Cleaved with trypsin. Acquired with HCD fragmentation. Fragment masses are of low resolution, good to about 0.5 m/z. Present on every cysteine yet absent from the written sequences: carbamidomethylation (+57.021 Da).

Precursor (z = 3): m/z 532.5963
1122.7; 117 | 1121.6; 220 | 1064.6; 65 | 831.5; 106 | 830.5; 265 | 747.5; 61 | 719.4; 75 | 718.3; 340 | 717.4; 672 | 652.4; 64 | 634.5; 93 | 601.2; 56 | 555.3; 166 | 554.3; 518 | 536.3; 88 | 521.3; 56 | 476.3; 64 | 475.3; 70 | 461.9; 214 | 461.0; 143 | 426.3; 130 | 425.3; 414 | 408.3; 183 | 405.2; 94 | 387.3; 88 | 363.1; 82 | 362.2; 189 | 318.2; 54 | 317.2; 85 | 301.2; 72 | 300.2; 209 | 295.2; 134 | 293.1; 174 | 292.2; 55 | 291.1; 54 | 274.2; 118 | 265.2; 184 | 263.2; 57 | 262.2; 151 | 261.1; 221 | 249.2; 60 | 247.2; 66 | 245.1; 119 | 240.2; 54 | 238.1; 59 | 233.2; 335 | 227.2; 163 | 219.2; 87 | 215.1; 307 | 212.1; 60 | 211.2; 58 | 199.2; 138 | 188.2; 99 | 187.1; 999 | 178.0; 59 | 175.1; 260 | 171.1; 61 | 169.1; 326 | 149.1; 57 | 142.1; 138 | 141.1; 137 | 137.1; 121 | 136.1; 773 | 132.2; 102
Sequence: DVFLGSFLYEYSR
Probability correct: 99%
Alternatives: none found
Modified residues: none | Elemental formula: C76H106N16O22 | Monoisotopic mass: 1594.7668 Da | Error: +0.2 ppm | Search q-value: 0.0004 | Residues whose order the peaks leave open: D1-V2, S6-F7
Fragment assignments: 136.1 imm(Y) | 175.1 y1 | 187.1 a2 | 215.1 b2 | 245.1 y2-NH3 | 262.2 y2 | 362.2 b3 | 408.3 y3-NH3 | 425.3 y3 | 426.3 y3 M+1 | 475.3 b4 | 536.3 y4-H2O | 554.3 y4 | 555.3 y4 M+1 | 717.4 y5 | 718.3 y5 M+1 | 830.5 y6 | 831.5 y6 M+1 | 1064.6 y8 | 1121.6 y9 | 1122.7 y9 M+1